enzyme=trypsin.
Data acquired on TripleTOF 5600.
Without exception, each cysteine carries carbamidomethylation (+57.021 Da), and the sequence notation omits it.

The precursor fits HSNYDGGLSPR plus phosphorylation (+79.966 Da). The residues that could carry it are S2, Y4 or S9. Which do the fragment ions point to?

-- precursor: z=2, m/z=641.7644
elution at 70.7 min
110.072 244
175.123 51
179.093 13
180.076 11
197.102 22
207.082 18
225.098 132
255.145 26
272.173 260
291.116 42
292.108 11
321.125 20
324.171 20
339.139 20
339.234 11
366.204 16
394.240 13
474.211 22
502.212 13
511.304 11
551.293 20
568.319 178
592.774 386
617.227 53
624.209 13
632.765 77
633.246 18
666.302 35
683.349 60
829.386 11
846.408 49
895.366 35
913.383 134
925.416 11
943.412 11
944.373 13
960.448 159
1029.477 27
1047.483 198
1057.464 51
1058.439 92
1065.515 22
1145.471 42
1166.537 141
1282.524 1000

The modification lies on S9, hence HSNYDGGLS[+79.9663]PR. Looking at b4 at 502.212, b5 at 617.227 and y6 at 666.302, the match is with S9, not with Y4. With the modification on S9 there is a fit to b2 at 225.098, b5 at 617.227 and y9 at 1058.439; with it on S2 there is not.

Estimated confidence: 99%
Peaks accounted for:
* 175.12 = y1
* 272.17 = y2
* 666.30 = y6
* 944.37 = y8
* 1058.44 = y9
* 1145.47 = y10
* 225.10 = b2
* 339.14 = b3
* 502.21 = b4
* 617.23 = b5
* 255.15 = y2-NH3
* 511.30 = y5-H3PO4
* 568.32 = y6-H3PO4
* 683.35 = y7-H3PO4
* 846.41 = y8-H3PO4
* 960.45 = y9-H3PO4
* 1047.48 = y10-H3PO4
* 321.13 = b3-H2O
* 913.38 = b9-H3PO4
* 197.10 = a2
* 474.21 = a4
* 592.77 = parent-H3PO4 2+
* 632.77 = parent-H2O 2+
* 633.25 = parent-NH3 2+
* 1282.52 = parent
* 110.07 = imm H